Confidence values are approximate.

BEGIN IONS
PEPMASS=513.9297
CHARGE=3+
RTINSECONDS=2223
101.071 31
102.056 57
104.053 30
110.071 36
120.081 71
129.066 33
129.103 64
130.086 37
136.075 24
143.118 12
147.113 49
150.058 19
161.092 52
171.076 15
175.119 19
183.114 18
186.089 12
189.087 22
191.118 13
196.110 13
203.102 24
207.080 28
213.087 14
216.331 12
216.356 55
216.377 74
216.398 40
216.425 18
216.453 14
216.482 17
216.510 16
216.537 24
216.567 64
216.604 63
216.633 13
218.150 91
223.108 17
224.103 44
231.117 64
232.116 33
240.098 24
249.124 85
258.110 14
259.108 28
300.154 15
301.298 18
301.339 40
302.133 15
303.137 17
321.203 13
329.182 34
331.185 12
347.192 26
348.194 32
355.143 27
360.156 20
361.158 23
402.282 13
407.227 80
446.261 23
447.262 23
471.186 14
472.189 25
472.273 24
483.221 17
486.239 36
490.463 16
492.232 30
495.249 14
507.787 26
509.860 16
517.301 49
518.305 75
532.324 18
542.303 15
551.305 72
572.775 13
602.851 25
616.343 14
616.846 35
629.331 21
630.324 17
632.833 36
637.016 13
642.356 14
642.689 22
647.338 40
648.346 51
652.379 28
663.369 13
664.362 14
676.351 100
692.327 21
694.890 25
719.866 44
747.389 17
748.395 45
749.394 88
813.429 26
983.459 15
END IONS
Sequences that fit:
  TSSYSALSEPSRVR | very strong
Explained intensity: 18%
Bond coverage: 7 of 13
Protein: Enoyl-[acyl-carrier-protein] reductase, mitochondrial (Mecr, Q9DCS3)
Location: 31-44
Organism: Mus musculus
Peptide ends: one end was not made by the enzyme
Order taken from the database: L7-V13
Peak annotations:
102.06 immonium E
136.08 immonium Y
161.09 a2
171.08 b2-H2O
175.12 y1
189.09 b2
258.11 b3-H2O
472.27 y8++
507.79 y9++
542.30 y10-H2O++
551.31 y10++
632.83 y11++
676.35 y12++
692.33 b7-H2O
719.87 y13++
813.43 y7-NH3

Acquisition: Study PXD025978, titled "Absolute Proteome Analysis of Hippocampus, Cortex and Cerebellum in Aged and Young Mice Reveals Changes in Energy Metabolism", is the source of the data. The sample derives from Mus musculus. Sample details: strain: C57BL/10J; extract: SDS lysate, MED FASP LysC and trypsin digest. Enzyme: trypsin. Note that the data were acquired on Q Exactive HF with HCD fragmentation.